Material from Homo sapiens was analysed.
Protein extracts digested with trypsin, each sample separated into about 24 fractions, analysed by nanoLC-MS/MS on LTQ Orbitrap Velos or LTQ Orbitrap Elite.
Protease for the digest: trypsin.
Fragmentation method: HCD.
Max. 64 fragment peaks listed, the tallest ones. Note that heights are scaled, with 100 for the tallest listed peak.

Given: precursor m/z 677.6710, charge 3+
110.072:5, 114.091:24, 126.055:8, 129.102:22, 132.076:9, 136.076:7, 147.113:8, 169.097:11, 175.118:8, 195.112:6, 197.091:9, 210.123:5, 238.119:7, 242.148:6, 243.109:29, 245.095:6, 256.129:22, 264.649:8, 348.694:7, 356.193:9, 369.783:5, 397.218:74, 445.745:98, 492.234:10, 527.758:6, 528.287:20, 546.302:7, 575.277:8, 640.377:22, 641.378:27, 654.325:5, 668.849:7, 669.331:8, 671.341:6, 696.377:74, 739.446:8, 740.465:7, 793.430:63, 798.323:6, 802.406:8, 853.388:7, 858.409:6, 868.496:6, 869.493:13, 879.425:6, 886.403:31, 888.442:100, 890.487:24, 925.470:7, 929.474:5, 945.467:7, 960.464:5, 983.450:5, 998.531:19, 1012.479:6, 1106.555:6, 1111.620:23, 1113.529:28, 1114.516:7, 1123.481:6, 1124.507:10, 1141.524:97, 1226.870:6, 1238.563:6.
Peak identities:
mz,ion
175.118,y1 +R
528.287,y5
264.649,y5++
696.377,y7 +PA
348.694,y7++
793.430,y8 +P
397.218,y8++
890.487,y9 +P
445.745,y9++
1106.555,y11 +SE
888.442,y17++
945.467,y18++ +N
256.129,b2 +(+42.01)-VN
1012.479,b9
1141.524,b10 +E
238.119,b2-H2O
1124.507,b10-NH3
114.091,a1
1113.529,a10
169.097,internal PA
195.112,internal PP
Peptide: (+42.01)-VNPFRPGDSEPPPAPGAQR 0.99
Mods: acetylation on the N-terminus
Calculated monoisotopic mass: 2029.9970 Da
Intensity explained: 62%
Backbone bonds with an ion: 9 of 18
Source protein: Zyxin (ZYX, Q15942)
Protein positions: 36-54